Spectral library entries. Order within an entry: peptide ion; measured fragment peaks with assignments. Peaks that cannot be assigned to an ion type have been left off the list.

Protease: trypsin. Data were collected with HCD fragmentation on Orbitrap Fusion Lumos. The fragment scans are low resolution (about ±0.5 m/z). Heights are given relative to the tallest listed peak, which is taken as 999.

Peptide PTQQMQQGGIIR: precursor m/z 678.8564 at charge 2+
mass_to_charge = 157.08 relInt = 201 id = y1-18, mass_to_charge = 175.10 relInt = 575 id = y1, mass_to_charge = 199.10 relInt = 321 id = b2, mass_to_charge = 288.21 relInt = 272 id = y2
mass_to_charge = 440.31 relInt = 291 id = y4-18, mass_to_charge = 455.30 relInt = 519 id = b4, mass_to_charge = 458.28 relInt = 286 id = y4, mass_to_charge = 515.30 relInt = 382 id = y5
mass_to_charge = 569.25 relInt = 244 id = b5-17, mass_to_charge = 586.39 relInt = 320 id = b5, mass_to_charge = 626.40 relInt = 317 id = y6-17, mass_to_charge = 643.38 relInt = 676 id = y6
mass_to_charge = 644.34 relInt = 276 id = y6 isotope, mass_to_charge = 670.07 relInt = 480 id = p-18^2, mass_to_charge = 771.48 relInt = 936 id = y7, mass_to_charge = 772.65 relInt = 238 id = y7 isotope
mass_to_charge = 902.55 relInt = 999 id = y8, mass_to_charge = 903.59 relInt = 444 id = y8 isotope, mass_to_charge = 1030.59 relInt = 890 id = y9, mass_to_charge = 1031.59 relInt = 325 id = y9 isotope
mass_to_charge = 1158.56 relInt = 546 id = y10, mass_to_charge = 1159.60 relInt = 265 id = y10 isotope, mass_to_charge = 1259.68 relInt = 399 id = y11, mass_to_charge = 1260.70 relInt = 262 id = y11 isotope
ID confidence: 0.99